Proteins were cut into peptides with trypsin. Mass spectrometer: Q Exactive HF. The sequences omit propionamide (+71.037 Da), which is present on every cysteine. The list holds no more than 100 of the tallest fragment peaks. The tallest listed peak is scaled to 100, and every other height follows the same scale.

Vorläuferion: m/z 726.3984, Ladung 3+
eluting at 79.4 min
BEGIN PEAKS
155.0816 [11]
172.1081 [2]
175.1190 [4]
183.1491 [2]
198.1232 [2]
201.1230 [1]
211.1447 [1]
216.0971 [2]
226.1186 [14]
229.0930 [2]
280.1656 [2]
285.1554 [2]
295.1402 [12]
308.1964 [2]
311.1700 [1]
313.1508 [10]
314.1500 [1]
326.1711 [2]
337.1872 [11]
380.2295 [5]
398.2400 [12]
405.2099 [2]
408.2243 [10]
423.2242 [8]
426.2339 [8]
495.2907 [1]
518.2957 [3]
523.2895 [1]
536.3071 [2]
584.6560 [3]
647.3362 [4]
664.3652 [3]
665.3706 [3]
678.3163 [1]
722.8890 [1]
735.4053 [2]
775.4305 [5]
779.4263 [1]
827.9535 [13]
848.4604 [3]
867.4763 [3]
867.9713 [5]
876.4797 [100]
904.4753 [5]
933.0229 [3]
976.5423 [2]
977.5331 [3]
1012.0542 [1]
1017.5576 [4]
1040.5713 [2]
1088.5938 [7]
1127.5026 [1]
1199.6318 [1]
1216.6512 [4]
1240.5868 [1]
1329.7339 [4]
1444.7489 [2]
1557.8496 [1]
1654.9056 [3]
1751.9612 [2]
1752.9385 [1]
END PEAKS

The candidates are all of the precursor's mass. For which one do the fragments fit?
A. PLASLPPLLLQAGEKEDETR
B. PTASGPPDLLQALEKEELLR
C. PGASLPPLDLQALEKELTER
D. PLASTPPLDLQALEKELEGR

C
Matched fragment ions of the b and y series: 5 for A, 2 for B, 29 for C and 4 for D.

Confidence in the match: secure
Assignments: y15²⁺ = 876.4797, b3 = 226.1186, y14²⁺ = 827.9535, a5 = 398.2400, b4-H2O = 295.1402, b2 = 155.0816, b5-H2O = 408.2243, b4 = 313.1508, internal PPLD = 423.2242, b5 = 426.2339, y9 = 1088.5938, y6 = 775.4305, y15-NH3²⁺ = 867.9713, y7 = 904.4753, y8 = 1017.5576, y11 = 1329.7339, y10 = 1216.6512, y5 = 647.3362, y1 = 175.1190, y14 = 1654.9056, y4 = 518.2957, y16²⁺ = 933.0229, y11²⁺ = 665.3706, b9 = 848.4604, y15-H2O²⁺ = 867.4763, internal PPLDLQ = 664.3652, y19²⁺ = 1040.5713, internal PLD = 326.1711, a4 = 285.1554, internal PPLDL = 536.3071, y15 = 1751.9612, y12 = 1444.7489, y3 = 405.2099, y17²⁺ = 976.5423, a3 = 198.1232, internal GAS = 216.0971, internal LPP = 308.1964, internal LP-CO = 183.1491, y13²⁺ = 779.4263, b6 = 523.2895, y12²⁺ = 722.8890, a6 = 495.2907, y13 = 1557.8496, internal LP = 211.1447, y18²⁺ = 1012.0542, internal SL = 201.1230, y10-NH3 = 1199.6318